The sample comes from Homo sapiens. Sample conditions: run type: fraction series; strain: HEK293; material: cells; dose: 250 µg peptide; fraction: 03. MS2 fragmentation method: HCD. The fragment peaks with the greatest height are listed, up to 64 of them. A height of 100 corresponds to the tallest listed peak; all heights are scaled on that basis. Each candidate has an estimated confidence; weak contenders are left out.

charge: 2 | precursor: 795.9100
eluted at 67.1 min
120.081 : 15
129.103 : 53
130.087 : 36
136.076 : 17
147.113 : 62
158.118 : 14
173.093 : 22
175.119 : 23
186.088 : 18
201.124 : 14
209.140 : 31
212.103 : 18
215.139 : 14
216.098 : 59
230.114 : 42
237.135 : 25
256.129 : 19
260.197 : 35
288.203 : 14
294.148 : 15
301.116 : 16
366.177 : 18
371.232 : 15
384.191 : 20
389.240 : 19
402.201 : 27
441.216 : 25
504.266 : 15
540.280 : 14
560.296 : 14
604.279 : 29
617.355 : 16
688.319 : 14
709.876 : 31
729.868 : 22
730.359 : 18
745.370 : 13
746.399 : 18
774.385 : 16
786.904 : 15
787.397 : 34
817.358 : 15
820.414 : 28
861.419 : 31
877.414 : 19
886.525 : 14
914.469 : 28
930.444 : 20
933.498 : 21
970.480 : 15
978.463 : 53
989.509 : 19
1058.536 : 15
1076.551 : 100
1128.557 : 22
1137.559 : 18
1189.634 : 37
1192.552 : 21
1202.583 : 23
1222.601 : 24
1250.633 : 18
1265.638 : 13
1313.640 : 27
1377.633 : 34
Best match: ATTQISKDELDELK
Match confidence: fairly high, 90%
Chemical formula: C67H115N17O27
Monoisotopic mass: 1589.8148 Da
Precursor mass error: -5.9 ppm
Bond coverage: 11 of 13
Source protein: Plastin-3 (PLS3, P13797)
Species: Homo sapiens
Residues whose order the peaks leave open: A1-T2, T3-Q4
Explained peaks: {"129.103": "y1-H2O", "130.087": "y1-NH3", "147.113": "y1", "173.093": "b2", "201.124": "internal-IS", "212.103": "internal-TQ-H2O", "230.114": "internal-TQ", "256.129": "b3-H2O", "260.197": "y2", "371.232": "y3-H2O", "384.191": "b4-H2O", "389.240": "y3", "402.201": "b4", "504.266": "y4", "617.355": "y5", "709.876": "y12 2+", "746.399": "y6", "786.904": "parent-H2O 2+", "787.397": "parent-NH3 2+", "861.419": "y7", "989.509": "y8", "1058.536": "y9-H2O", "1076.551": "y9", "1189.634": "y10", "1202.583": "b11", "1313.640": "b12-H2O"}